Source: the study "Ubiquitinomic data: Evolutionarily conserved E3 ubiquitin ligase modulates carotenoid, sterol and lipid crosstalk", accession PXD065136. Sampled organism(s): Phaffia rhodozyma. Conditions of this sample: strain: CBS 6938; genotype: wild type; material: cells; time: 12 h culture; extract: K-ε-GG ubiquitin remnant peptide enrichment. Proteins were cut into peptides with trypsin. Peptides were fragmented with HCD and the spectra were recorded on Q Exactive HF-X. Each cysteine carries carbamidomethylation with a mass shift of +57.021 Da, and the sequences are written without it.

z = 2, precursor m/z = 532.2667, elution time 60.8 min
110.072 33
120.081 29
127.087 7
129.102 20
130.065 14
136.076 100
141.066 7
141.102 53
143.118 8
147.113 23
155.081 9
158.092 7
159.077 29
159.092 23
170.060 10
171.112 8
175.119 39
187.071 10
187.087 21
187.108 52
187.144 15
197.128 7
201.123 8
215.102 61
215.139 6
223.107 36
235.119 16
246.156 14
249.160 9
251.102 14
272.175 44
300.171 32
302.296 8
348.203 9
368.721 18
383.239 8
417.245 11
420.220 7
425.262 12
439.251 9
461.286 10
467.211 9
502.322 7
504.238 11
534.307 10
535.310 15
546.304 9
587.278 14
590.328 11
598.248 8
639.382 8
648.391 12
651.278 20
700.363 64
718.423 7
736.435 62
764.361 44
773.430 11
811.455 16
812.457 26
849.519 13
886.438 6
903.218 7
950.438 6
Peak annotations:
mz,ion
175.119,y1
246.156,y2
504.238,y4
651.278,y5
764.361,y6
950.438,y7
300.171,b2
158.092,y1-NH3
587.278,y5-CH4SO
700.363,y6-CH4SO
886.438,y7-CH4SO
467.211,y7-NH3++
272.175,a2
159.092,immonium W
Candidate: LWLM[+15.9949]EEAR (prob. 99%)
PTMs: oxidation on M4 | Precursor error: +1.9 ppm | Matched intensity: 27% | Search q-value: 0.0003 | Source protein: Argininosuccinate lyase (A0A0F7SMB7) | Protein positions: 125-132
Looks chimeric with: DVLPHLIEK [z=2] - y1 147.113, b2 215.102, y4 502.322, y5 639.382, y6 736.435, y7 849.519